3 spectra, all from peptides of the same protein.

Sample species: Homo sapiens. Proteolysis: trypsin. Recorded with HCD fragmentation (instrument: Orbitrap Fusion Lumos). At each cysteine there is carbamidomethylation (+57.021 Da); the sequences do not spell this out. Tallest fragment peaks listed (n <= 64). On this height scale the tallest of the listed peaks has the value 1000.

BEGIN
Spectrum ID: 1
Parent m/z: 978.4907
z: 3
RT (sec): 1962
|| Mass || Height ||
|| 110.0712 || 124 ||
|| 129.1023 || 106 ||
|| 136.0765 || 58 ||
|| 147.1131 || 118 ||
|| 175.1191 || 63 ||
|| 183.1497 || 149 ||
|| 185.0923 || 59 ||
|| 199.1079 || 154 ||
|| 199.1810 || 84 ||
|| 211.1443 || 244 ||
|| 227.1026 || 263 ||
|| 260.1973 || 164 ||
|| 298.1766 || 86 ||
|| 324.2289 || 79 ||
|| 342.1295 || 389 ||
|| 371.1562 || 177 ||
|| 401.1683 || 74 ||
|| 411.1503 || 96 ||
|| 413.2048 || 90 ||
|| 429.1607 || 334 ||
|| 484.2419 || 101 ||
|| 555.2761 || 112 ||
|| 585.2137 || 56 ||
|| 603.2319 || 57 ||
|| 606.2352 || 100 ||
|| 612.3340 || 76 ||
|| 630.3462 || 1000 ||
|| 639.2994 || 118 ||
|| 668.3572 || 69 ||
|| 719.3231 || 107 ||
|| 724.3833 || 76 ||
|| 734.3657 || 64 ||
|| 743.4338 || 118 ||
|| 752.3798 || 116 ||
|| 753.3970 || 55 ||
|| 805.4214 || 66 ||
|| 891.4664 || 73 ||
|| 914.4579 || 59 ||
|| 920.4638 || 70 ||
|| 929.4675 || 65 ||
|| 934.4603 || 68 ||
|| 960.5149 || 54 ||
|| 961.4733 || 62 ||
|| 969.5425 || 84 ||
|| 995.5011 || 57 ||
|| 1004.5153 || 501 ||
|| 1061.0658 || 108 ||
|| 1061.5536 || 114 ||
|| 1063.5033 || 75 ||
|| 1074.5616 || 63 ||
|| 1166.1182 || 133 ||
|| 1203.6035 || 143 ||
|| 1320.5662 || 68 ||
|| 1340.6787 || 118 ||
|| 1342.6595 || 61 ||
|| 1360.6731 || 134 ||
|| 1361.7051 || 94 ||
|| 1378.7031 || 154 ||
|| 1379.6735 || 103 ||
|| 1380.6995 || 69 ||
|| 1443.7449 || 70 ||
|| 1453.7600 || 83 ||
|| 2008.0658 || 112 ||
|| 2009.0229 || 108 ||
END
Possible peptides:
* SSPEDSPIIPETQVLHEETTIPGTDLK [near certain]
Peak identities:
ion	m/z
y6	630.35
y18(2+)	1004.52
int(PED)	342.13
int(SPED)	429.16
int(PGTD)	371.16
y2	260.20
y11	1203.60
y21(2+)	1166.12
H immonium	110.07
y7	743.43
y1	147.11
int(PEDSPI)	639.30
y12	1340.68
int(PETQV)	555.28
y19(2+)	1061.07
y1-18	129.10
int(PGTDL)	484.24
int(DSPI)	413.20
int(SPI)	298.18
y13	1453.76
int(PII)	324.23
y6-18	612.33
b4	401.17
y16(2+)	891.47
y10	1074.56
y18-18(2+)	995.50
b6	603.23
b6-18	585.21

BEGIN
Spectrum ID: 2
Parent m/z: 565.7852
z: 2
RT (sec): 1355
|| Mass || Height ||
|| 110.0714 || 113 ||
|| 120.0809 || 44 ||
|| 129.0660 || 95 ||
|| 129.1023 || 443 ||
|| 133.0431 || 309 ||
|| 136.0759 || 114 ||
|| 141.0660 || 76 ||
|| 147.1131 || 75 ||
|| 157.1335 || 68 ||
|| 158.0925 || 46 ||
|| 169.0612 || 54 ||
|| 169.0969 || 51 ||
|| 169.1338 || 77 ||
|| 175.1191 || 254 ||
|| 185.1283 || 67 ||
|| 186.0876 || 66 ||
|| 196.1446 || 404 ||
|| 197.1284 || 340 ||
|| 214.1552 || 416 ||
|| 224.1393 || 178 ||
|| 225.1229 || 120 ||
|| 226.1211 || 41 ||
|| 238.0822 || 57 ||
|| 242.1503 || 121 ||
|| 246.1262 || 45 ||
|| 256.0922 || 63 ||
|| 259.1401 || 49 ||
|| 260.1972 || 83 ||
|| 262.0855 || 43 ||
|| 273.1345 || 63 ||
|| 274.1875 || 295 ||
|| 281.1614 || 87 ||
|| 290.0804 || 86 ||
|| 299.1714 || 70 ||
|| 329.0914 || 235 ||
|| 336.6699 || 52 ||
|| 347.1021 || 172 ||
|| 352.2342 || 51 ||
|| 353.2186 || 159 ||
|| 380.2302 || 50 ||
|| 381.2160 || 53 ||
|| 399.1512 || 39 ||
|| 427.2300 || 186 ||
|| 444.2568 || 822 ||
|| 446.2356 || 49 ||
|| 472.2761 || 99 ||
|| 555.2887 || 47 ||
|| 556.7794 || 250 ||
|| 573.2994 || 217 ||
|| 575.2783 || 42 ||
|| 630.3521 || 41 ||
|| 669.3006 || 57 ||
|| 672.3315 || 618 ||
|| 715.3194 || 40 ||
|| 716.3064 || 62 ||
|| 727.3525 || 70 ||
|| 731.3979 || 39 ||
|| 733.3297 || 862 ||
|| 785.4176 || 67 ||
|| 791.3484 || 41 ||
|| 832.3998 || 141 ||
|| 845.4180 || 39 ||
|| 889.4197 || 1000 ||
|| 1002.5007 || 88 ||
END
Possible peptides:
* QLGVCEPATR [near certain]
Peak identities:
ion	m/z
y8	889.42
y6	733.33
y4	444.26
a2	214.16
C(cam) immonium	133.04
y1	175.12
precursor-18(2+)	556.78
y5	573.30
y4-17	427.23
b2-18	224.14
y7	832.40
b2	242.15
b2-17	225.12
y9	1002.50
b3-18	281.16
int(CE)	290.08
b3	299.17
y6-17	716.31
b6-18	669.30
b4-17	381.22
int(PA)	169.10
b4-18	380.23
y2-17	259.14
y5-18	555.29
y1-17	158.09
int(CE-28)	262.09
y6-18	715.32
Looks chimeric with: EGCIPEGDVR, charge 2, m/z 566.26; its peaks: y2 274.19, b3 347.10, y4 446.24, y5 575.28, y6 672.33, y7 785.42

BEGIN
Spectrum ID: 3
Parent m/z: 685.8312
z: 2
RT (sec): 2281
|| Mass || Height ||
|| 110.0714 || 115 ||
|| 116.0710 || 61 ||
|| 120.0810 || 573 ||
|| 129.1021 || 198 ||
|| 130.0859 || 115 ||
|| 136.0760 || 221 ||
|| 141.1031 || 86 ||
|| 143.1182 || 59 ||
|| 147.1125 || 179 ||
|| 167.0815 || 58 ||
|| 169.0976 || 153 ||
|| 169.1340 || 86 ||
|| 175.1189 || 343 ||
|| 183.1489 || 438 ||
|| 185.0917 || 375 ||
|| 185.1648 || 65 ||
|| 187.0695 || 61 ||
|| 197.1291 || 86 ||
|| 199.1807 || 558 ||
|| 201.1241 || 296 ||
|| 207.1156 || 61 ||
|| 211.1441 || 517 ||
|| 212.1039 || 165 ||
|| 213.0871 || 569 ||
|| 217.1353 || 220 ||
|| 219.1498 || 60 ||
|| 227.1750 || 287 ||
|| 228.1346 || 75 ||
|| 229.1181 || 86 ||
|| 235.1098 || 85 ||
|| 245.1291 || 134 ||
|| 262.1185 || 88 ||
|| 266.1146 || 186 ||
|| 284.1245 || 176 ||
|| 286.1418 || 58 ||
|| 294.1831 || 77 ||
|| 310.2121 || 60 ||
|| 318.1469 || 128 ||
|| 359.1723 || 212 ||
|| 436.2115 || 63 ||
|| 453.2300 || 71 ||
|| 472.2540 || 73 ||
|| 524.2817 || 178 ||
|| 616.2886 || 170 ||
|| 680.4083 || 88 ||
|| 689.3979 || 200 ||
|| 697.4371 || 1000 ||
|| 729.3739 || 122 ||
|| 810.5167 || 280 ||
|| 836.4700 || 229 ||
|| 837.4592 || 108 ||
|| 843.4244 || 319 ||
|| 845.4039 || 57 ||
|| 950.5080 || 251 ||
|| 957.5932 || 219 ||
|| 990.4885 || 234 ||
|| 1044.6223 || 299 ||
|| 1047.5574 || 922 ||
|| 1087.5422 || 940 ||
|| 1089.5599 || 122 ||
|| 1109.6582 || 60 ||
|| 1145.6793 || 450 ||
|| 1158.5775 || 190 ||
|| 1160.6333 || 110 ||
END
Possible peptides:
* DPAPFNLYMFR [near certain]
Peak identities:
ion	m/z
y8	1087.54
F immonium	120.08
b2	213.09
a2	185.09
y1	175.12
y6	843.42
y7	990.49
Y immonium	136.08
int(PFN)	359.17
y9	1158.58
b3-18	266.11
b3	284.12
y4	616.29
y5	729.37
int(PFNL)	472.25
y3	453.23

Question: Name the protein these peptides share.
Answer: Teneurin-3 (TENM3, Q9P273).